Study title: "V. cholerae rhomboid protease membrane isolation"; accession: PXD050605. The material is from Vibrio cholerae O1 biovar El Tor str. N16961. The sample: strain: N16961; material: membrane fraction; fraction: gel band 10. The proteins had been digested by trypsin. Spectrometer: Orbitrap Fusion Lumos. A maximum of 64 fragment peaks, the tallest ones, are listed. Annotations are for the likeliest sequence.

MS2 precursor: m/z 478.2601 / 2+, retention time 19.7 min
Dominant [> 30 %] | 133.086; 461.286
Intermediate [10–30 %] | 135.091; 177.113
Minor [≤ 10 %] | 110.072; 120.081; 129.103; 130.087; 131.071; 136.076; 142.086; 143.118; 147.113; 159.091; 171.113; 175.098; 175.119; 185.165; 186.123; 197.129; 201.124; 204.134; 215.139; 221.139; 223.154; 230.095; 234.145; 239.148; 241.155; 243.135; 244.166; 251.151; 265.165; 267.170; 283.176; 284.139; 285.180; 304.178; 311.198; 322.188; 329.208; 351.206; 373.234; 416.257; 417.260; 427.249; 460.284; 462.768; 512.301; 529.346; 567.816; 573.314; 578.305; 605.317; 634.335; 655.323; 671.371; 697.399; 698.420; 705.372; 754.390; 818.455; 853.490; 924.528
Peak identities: y(1) (147.113) | y(2) (204.134) | y(3) (351.206) | y(5) (634.335) | y(6) (705.372) | y(7) (818.455) | b(2) (251.151) | b(3) (322.188) | b(5) (605.317) | y(1)-H2O (129.103) | y(1)-NH3 (130.087) | y(2)-H2O (186.123) | b(3)-H2O (304.178) | a(2) (223.154) | Imm-H (110.072) | Imm-F (120.081) | Imm-W (159.091)
Peptide call: HIAPWFGK (0.90)
PTMs: none; Formula: C48H66N12O9; Error: -2.0 ppm; Backbone bonds with an ion: 6 of 7; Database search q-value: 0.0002; Organism: Vibrio cholerae; Precursor neutral mass: 954.506 Da; Order not fixed by the main ion series: P4-W5